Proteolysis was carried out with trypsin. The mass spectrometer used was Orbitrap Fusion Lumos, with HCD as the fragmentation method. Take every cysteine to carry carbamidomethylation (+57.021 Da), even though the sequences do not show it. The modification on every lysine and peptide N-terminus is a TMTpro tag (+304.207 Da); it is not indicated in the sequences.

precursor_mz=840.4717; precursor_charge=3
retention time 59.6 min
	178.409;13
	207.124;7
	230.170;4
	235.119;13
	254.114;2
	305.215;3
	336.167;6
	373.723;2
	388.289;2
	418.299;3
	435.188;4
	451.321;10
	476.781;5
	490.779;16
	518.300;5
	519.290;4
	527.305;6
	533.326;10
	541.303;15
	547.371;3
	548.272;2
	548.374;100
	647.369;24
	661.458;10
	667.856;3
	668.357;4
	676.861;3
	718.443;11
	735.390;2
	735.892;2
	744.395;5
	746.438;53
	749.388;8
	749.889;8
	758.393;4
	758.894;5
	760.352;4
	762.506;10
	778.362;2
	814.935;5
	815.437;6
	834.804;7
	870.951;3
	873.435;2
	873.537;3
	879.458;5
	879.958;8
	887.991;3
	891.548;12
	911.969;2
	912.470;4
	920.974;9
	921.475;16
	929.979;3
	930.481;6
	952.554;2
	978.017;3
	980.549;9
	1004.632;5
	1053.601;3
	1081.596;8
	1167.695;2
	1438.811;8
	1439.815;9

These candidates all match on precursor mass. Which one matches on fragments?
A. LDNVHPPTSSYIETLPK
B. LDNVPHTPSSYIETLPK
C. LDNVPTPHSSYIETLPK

Option B. Matched b and y ions: 18 for A, 21 for B and 16 for C.

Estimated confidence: very high
Marked peaks: PH-CO internal (207.124); PH internal (235.119); cleaved tag (305.215); PHT internal (336.167); b1 (418.299); PSSY internal (435.188); y1 (451.321); b6²⁺ (490.779); b2 (533.326); b7²⁺ (541.303); PSSYI internal (548.272); y2 (548.374); b3 (647.369); y3 (661.458); b10-H2O²⁺ (667.856); b10-H2O²⁺ isotope (668.357); b10²⁺ (676.861); a4 (718.443); b4 (746.438); b11-H2O²⁺ (749.388); b11-H2O²⁺ isotope (749.889); b11²⁺ (758.393); b11²⁺ isotope (758.894); y4 (762.506); b12²⁺ (814.935); b12²⁺ isotope (815.437); parent-NH3³⁺ (834.804); b13-NH3²⁺ (870.951); y5-H2O (873.537); b13²⁺ (879.458); b13²⁺ isotope (879.958); y5 (891.548); b14-H2O²⁺ (920.974); b14-NH3²⁺ (921.475); b14²⁺ (929.979); a6 (952.554); b15-NH3²⁺ (978.017); b6 (980.549); y6 (1004.632); a7 (1053.601); b7 (1081.596); y7 (1167.695); y10 (1438.811); y10 isotope (1439.815)